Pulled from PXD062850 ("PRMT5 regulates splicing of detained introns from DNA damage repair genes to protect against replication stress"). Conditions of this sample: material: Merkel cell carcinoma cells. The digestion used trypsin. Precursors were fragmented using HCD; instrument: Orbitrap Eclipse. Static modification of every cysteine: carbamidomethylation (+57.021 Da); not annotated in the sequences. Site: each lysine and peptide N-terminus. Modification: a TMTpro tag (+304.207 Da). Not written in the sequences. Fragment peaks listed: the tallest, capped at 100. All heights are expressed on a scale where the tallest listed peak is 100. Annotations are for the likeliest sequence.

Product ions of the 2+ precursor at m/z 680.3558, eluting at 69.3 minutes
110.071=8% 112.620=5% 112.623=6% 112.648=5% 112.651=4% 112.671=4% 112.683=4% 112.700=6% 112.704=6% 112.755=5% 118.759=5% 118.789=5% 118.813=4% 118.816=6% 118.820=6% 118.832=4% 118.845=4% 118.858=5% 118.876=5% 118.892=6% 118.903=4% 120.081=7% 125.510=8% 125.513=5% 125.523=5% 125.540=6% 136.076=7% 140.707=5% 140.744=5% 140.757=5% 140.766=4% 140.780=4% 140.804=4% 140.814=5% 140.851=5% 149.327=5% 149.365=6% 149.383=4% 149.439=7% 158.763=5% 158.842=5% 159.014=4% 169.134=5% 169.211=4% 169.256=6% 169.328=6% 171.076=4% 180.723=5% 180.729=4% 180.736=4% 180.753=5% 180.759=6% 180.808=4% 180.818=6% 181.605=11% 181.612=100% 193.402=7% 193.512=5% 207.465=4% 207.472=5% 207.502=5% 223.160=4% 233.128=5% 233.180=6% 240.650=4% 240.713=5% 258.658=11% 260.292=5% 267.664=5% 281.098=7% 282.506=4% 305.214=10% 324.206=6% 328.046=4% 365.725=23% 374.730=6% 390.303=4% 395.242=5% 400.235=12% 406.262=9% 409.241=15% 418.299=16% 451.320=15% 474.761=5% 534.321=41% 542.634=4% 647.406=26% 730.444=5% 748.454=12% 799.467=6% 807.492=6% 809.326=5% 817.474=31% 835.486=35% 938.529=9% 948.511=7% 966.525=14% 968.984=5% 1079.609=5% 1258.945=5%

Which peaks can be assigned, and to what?
281.098 is y2; 305.214 is whole tag; 406.262 is b1; 534.321 is b2; 647.406 is b3; 730.444 is b4-H2O; 748.454 is b4; 807.492 is a5; 817.474 is b5-H2O; 835.486 is b5; 938.529 is a6; 948.511 is b6-H2O; 966.525 is b6; 1079.609 is b7

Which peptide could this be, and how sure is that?
TQLTSMLMM
Conf.: 99%

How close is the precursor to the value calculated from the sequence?
The mass error is +2.8 ppm, as the calculated m/z is 680.3539.

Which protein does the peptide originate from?
Mitochondrial-processing peptidase subunit alpha (PMPCA, Q10713), residues 429 to 437.

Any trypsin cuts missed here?
None.

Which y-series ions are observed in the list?
y2.